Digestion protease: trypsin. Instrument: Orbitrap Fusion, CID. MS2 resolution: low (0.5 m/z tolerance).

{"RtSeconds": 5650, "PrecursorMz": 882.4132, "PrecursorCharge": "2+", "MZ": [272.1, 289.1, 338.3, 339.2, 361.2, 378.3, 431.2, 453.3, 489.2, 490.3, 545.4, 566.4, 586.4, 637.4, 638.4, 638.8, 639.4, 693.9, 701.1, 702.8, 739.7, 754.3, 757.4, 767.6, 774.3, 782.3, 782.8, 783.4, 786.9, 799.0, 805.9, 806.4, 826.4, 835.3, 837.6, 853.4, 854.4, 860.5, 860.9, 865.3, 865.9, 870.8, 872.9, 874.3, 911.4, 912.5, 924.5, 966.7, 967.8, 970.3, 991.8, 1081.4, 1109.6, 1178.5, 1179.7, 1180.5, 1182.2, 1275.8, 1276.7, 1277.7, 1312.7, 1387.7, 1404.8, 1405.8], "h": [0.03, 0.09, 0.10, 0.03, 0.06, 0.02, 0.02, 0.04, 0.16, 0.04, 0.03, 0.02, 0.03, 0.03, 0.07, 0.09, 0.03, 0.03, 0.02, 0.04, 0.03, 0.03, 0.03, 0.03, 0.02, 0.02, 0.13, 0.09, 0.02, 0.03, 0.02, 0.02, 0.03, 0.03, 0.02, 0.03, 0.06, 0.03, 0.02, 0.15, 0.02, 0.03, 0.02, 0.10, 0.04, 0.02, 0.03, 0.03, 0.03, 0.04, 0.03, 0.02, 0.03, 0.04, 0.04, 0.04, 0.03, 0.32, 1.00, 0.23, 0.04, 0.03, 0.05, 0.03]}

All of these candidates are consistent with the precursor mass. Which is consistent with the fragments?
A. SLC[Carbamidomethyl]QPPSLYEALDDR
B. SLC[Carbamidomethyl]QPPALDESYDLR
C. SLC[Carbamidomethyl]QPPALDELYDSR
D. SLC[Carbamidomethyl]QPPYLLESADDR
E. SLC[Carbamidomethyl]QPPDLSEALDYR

E, namely SLC[Carbamidomethyl]QPPDLSEALDYR.

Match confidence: very strong, 99%
Annotated peaks:
* 338.3 = y2
* 453.3 = y3
* 566.4 = y4
* 637.4 = y5
* 853.4 = y7
* 1178.5 = y10
* 1275.8 = y11
* 638.4 = y11^2+
* 782.8 = y13^2+
* 361.2 = b3
* 489.2 = b4
* 586.4 = b5
* 911.4 = b8
* 1109.6 = b10-18
* 1180.5 = b11-18
* 874.3 = precursor-17^2+
* 490.3 = b4 isotope
* 912.5 = b8 isotope